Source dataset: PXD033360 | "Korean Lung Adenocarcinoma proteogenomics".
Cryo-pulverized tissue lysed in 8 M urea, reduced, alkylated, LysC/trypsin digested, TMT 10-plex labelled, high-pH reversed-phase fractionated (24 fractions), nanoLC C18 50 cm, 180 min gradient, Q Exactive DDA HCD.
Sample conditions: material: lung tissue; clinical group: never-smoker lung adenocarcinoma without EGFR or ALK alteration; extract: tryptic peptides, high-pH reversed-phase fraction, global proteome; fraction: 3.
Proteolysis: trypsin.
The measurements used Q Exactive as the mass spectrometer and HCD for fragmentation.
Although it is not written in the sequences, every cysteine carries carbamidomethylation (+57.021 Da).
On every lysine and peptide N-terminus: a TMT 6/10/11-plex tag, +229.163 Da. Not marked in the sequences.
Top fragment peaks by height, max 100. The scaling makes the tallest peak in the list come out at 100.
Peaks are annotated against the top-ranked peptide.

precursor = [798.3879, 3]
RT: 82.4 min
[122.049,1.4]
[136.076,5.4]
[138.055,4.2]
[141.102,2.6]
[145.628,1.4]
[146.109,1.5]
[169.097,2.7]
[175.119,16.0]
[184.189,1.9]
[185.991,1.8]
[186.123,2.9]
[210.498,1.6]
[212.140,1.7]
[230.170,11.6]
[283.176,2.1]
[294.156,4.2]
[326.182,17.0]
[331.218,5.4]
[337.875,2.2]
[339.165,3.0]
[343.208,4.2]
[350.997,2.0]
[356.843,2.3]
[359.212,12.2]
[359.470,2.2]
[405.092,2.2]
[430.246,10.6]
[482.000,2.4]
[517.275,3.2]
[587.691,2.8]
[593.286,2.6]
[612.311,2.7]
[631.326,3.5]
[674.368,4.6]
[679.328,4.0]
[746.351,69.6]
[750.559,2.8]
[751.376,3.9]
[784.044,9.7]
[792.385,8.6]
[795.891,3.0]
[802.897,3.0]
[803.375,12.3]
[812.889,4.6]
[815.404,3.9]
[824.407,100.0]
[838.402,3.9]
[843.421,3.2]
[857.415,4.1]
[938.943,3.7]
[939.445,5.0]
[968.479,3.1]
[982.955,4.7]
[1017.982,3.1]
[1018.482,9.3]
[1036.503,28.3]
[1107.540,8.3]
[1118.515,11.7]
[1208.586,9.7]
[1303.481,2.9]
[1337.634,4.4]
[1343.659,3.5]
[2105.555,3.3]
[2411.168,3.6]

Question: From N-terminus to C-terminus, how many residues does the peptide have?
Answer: 22 residues long.

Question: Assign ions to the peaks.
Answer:
ion	m/z
imm(Y)	136.076
internal AP-28	141.102
internal AP	169.097
y1	175.119
intact tag	230.170
y3-17	326.182
a1	331.218
y3	343.208
b1	359.212
b2	430.246
y5	517.275
b10^2+	593.286
b5	631.326
b12^2+	679.328
b6	746.351
y7	751.376
precursor-18^3+	792.385
y15^2+	795.891
b7	803.375
b15-18^2+	812.889
y16-18^2+	815.404
y16^2+	824.407
y8	838.402
b16^2+	857.415
b17^2+	938.943
y9	939.445
y21^2+	1017.982
y10-18	1018.482
y10	1036.503
y11	1107.540
y12	1208.586
y13	1337.634

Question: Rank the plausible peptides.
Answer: EAGGSDGPRETAPTSAYSSPAR
Est. probability: 99%
Other contenders: none

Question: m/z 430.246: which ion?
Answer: The ion observed at m/z 430.246 is b2. It represents the first 2 residues (EA), charge 1+.